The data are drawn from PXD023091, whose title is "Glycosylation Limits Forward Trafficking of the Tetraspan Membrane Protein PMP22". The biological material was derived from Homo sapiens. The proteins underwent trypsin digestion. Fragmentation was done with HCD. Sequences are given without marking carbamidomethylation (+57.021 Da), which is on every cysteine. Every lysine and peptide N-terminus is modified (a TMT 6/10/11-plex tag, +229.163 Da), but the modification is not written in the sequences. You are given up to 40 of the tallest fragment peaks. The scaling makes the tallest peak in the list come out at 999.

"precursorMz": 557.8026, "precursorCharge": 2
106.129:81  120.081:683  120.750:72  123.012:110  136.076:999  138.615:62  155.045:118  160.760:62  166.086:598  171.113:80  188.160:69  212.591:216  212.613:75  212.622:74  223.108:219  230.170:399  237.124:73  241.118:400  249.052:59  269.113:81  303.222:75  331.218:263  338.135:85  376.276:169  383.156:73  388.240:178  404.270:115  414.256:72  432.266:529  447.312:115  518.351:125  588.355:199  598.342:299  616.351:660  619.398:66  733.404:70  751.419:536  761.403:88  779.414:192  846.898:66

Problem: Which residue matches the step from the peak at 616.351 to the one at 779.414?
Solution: Subtraction gives 163.063, which matches the residue mass of tyrosine (Y) (163.063).

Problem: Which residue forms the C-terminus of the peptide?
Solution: Phenylalanine [F].

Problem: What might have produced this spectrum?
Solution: TTPSYVAF, 99%

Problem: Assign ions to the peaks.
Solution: 136.08 -> imm(Y), 120.08 -> imm(F), 616.35 -> b4, 166.09 -> y1, 751.42 -> a5, 432.27 -> b2, 230.17 -> tag ion, 598.34 -> b4-H2O, 331.22 -> b1, 588.36 -> a4, 779.41 -> b5, 404.27 -> a2, 761.40 -> b5-H2O, 171.11 -> internal VA, 303.22 -> a1, 237.12 -> y2, 414.26 -> b2-H2O